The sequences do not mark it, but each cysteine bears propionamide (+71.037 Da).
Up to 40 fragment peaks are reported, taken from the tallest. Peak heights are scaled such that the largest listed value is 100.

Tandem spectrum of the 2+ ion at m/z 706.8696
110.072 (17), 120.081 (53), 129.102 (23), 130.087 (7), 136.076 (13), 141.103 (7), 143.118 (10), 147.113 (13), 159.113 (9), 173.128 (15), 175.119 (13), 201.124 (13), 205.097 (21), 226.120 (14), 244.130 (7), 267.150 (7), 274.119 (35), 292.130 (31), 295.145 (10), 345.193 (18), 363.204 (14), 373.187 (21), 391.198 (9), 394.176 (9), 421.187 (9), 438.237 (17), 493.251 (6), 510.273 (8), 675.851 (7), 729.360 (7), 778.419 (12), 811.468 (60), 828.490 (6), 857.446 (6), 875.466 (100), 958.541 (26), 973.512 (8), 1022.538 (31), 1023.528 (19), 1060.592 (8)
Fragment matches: 147.113 -> y1, 778.419 -> y7, 875.466 -> y8, 438.237 -> y8^2+, 1022.538 -> y9, 205.097 -> b2, 292.130 -> b3, 391.198 -> b4, 129.102 -> y1-H2O, 130.087 -> y1-NH3, 811.468 -> y8-CH4SO, 958.541 -> y9-CH4SO, 274.119 -> b3-H2O, 373.187 -> b4-H2O, 363.204 -> a4, 173.128 -> internal SL-CO, 201.124 -> internal SL, 226.120 -> internal GSV-H2O, 244.130 -> internal GSV, 120.081 -> imm F
Sequence: FGSVFPSLNM[+15.9949]AVK
Assignment confidence: 99%
Formula: C65H101N15O18S; Precursor mass error: +5.4 ppm; Share of listed intensity explained: 73%; Cleavages seen: 6 of 12; From protein: Bridging integrator 3 (BIN3, Q9NQY0); Position in protein: 114-126

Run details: Organism(s): Homo sapiens. The study examines how H3.3K27M oncohistones drive CREB5/ID1 expression to sustain stem-like states in diffuse intrinsic pontine glioma cells, and how CREB5 cooperates with BRG1. Flag-tag immunoprecipitation coupled with mass spectrometry was used to identify interaction partners of a Flag-tagged bait, compared with an empty-vector control. Sample conditions: material: anti-Flag immunoprecipitate from whole-cell lysate; extract: Flag affinity pull-down, SDS-PAGE gel bands. Protein cleavage by trypsin. Mass spectrometer Q Exactive HF, fragmentation HCD.